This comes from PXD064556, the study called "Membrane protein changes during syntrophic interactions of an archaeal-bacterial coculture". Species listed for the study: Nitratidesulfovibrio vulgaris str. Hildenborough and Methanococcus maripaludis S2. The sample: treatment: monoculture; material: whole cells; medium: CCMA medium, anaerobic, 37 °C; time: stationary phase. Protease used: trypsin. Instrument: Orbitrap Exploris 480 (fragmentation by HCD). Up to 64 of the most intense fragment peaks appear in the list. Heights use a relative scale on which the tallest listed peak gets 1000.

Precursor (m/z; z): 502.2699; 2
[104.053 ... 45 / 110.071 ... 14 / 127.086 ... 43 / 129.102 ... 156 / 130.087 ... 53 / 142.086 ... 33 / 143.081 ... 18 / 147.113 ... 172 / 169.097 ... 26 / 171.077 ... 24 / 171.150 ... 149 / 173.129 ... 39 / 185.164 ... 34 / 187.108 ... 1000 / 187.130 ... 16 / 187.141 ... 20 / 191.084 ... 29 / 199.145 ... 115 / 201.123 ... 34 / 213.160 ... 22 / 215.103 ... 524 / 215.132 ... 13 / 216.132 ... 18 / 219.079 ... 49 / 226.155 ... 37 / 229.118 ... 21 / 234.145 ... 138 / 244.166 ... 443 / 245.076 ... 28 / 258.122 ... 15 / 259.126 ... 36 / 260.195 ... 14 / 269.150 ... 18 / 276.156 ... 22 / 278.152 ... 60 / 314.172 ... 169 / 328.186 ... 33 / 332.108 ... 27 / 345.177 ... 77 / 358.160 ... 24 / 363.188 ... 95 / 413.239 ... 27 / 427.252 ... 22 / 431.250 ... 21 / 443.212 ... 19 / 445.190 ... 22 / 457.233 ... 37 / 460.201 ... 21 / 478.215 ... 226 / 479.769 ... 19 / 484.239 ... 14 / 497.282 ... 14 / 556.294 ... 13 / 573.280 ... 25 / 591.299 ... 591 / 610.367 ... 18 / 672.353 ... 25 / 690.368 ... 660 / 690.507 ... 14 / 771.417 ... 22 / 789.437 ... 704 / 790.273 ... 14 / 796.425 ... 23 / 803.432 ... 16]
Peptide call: DVVVIDESK
How sure: 99%
Mods: none | Error: +1.9 ppm | Share of listed intensity explained: 80% | Bonds covered: 7 of 8 | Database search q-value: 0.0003 | Protein's organism: Methanococcus maripaludis
Labelled peaks: 129.102 [y1-H2O]; 130.087 [y1-NH3]; 147.113 [y1]; 171.150 [internal VV-CO]; 185.164 [internal VI-CO]; 187.108 [a2]; 199.145 [internal VV]; 201.123 [internal ID-CO]; 213.160 [internal VI]; 215.103 [b2]; 216.132 [y2-H2O]; 229.118 [internal ID]; 234.145 [y2]; 245.076 [internal DE]; 314.172 [b3]; 328.186 [internal VID]; 332.108 [internal DES]; 345.177 [y3-H2O]; 358.160 [internal IDE]; 363.188 [y3]; 413.239 [b4]; 445.190 [internal IDES]; 457.233 [internal VIDE]; 460.201 [y4-H2O]; 478.215 [y4]; 591.299 [y5]; 672.353 [y6-H2O]; 690.368 [y6]; 789.437 [y7]